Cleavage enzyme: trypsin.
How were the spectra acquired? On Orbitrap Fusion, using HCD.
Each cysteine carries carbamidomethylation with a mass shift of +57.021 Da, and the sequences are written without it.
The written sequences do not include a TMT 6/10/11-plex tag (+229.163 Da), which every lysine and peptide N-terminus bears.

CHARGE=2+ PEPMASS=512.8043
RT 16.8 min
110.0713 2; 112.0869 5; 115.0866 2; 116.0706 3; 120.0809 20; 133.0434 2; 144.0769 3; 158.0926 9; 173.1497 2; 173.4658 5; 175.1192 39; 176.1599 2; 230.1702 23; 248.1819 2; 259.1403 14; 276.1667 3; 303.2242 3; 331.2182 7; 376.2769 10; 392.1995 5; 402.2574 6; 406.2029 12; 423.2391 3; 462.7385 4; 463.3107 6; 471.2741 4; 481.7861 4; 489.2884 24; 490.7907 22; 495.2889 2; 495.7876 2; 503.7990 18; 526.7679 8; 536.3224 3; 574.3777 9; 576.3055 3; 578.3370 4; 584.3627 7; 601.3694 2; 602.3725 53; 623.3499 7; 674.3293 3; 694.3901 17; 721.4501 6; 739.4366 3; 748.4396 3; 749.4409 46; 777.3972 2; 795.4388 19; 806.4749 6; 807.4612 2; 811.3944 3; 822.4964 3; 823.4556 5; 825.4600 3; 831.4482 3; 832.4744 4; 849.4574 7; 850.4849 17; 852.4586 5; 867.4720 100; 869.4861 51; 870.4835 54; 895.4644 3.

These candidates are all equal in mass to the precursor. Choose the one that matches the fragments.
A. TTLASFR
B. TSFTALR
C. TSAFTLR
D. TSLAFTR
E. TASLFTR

The peptide is TASLFTR (E).

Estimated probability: 99%
Peak labels: 175.1192 = y1, 276.1667 = y2, 423.2391 = y3, 536.3224 = y4, 623.3499 = y5, 694.3901 = y6, 331.2182 = b1, 402.2574 = b2, 489.2884 = b3, 602.3725 = b4, 749.4409 = b5, 850.4849 = b6, 158.0926 = y1-NH3, 259.1403 = y2-NH3, 471.2741 = b3-H2O, 584.3627 = b4-H2O, 832.4744 = b6-H2O, 303.2242 = a1, 574.3777 = a4, 721.4501 = a5, 822.4964 = a6, 503.7990 = p-H2O(2+), 112.0869 = imm(R-NH3), 120.0809 = imm(F), 230.1702 = whole tag